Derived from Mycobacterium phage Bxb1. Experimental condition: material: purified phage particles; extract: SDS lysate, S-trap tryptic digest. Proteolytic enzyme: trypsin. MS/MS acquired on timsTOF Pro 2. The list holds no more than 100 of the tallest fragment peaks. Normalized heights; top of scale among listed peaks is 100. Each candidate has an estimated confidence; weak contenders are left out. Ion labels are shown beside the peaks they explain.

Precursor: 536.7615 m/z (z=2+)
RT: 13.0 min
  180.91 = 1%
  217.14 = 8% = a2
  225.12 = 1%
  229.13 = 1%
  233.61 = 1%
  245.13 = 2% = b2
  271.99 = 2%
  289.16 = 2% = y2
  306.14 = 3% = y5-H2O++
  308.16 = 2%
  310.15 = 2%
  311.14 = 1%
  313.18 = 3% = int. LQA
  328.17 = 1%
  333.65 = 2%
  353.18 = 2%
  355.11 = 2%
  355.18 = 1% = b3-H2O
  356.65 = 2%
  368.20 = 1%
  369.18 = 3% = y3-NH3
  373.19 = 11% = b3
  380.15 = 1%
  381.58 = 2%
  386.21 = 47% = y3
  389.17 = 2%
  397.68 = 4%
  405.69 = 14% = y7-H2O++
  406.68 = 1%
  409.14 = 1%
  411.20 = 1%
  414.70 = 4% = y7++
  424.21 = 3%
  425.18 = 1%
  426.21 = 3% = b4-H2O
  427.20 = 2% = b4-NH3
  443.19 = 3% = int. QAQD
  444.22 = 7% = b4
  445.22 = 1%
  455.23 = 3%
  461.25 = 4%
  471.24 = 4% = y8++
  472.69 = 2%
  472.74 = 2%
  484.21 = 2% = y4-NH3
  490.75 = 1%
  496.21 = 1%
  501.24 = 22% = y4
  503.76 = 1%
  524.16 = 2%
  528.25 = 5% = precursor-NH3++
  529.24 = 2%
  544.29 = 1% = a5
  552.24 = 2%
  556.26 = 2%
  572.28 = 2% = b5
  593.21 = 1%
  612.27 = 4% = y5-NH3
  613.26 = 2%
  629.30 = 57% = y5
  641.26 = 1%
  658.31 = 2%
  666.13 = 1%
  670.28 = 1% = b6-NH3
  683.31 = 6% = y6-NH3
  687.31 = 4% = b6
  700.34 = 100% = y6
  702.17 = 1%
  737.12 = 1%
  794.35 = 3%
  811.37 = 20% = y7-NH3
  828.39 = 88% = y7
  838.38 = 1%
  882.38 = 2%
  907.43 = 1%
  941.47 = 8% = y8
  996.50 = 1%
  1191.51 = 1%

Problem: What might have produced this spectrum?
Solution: MLQAQDPNR 0.99

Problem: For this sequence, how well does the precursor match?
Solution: The mass error is -4.4 ppm, as the calculated m/z is 536.7638.